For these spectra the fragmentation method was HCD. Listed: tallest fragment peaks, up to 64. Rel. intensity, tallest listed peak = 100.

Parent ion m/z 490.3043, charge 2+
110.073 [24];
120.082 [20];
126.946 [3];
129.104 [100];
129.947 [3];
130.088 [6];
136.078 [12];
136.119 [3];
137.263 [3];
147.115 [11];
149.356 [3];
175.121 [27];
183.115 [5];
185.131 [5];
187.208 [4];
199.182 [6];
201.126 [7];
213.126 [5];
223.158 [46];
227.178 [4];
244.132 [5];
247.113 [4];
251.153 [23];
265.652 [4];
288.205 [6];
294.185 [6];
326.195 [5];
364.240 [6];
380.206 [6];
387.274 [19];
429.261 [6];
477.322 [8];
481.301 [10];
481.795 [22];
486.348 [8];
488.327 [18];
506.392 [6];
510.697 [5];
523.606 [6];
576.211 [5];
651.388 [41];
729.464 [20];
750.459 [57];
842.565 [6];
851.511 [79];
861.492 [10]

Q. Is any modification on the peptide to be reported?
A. None.

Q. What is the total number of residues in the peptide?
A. Number of residues: 8.

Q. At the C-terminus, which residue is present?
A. That is arginine (R).

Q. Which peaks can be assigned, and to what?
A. y1 +R (175.121), y2 +L (288.205), y4 +SI (488.327), y5 +Y (651.388), y5 2+ (326.195), y6 +V (750.459), y7 +T (851.511), b2-NH3 (213.126), prec-H2O 2+ (481.301), prec-NH3 2+ (481.795), int TV-H2O (183.115), int IL-CO (199.182), int TV (201.126), int IL (227.178), Imm-Y (136.078)

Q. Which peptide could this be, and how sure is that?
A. KTVYSILR - 0.99

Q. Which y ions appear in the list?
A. y1, y2, y4, y5, y6 and y7.

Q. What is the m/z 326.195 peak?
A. At m/z 326.195: y5 2+, corresponding to the last 5 residues (YSILR), charge 2+.